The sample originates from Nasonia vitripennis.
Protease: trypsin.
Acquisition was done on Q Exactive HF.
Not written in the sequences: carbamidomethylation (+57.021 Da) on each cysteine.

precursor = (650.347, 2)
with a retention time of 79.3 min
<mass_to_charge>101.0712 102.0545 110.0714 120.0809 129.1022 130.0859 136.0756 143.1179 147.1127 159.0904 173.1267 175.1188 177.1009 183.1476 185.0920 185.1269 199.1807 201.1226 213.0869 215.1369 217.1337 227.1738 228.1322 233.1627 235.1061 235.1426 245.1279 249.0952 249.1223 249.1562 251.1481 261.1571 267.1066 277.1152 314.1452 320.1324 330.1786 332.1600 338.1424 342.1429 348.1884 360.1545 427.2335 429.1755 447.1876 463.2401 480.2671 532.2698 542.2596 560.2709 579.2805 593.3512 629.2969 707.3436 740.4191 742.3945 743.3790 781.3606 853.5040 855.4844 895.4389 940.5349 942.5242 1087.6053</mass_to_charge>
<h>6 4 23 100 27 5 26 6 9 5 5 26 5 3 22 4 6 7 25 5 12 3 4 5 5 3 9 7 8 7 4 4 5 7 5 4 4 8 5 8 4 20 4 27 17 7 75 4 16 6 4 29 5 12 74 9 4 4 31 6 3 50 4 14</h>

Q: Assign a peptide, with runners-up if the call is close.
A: DPFSLFIPAHR (almost certain, 99%)

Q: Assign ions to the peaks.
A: 120.0809 is F immonium, 480.2671 is y4, 740.4191 is y6, 940.5349 is y8, 853.5040 is y7, 593.3512 is y5, 429.1755 is b4-H2O, 175.1188 is y1, 213.0869 is b2, 110.0714 is H immonium, 185.0920 is a2, 360.1545 is b3, 447.1876 is b4, 542.2596 is b5-H2O, 1087.6053 is y9, 217.1337 is PF-CO internal, 707.3436 is b6, 245.1279 is PF internal, 332.1600 is a3, 342.1429 is b3-H2O, 201.1226 is SL internal, 463.2401 is y4-NH3, 560.2709 is b5, 173.1267 is SL-CO internal, 233.1627 is LF-CO internal, 235.1061 is FS internal, 330.1786 is FSL-H2O internal, 261.1571 is LF internal, 348.1884 is FSL internal

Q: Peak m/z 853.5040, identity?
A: It is y7 at m/z 853.5040: the last 7 residues (LFIPAHR), charge 1+.

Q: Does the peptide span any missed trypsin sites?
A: It has none.